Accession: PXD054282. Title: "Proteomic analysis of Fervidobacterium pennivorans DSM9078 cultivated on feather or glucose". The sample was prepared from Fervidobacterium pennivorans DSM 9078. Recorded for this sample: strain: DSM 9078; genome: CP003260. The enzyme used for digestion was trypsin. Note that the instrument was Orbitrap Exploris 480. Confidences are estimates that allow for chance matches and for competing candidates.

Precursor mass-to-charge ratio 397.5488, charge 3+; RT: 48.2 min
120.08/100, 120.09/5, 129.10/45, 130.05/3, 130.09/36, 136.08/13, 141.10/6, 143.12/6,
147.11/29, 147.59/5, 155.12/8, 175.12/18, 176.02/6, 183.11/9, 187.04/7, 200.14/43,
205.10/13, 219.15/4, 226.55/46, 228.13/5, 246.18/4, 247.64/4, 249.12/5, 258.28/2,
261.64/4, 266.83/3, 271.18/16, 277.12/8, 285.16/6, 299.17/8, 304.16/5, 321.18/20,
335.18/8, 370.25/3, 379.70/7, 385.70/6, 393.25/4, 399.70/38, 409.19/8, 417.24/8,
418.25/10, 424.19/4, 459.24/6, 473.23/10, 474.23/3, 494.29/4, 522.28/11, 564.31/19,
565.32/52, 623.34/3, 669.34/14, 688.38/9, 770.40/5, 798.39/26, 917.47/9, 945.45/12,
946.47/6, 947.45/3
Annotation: y1+ 147.11, y2+ 246.18, y3+ 393.25, b2++ 147.59, b3+ 409.19, b3++ 205.10, b4+ 522.28, b4++ 261.64, b5+ 669.34, b5++ 335.18, b6+ 798.39, b6++ 399.70, b7+ 945.45, b7++ 473.23, y1-H2O+ 129.10, y1-NH3+ 130.09, a6+ 770.40, internal FE-CO 249.12, internal FE 277.12, internal FEF 424.19, Imm-F 120.08
Possible identities:
1. HRDLFEFVK | 0.99
Modifications: none; Chemical formula: C56H83N15O14; Calculated mass: 1189.6244 Da; Mass error: +0.1 ppm; Bond coverage: 7 of 8; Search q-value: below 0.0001; Organism: Fervidobacterium pennivorans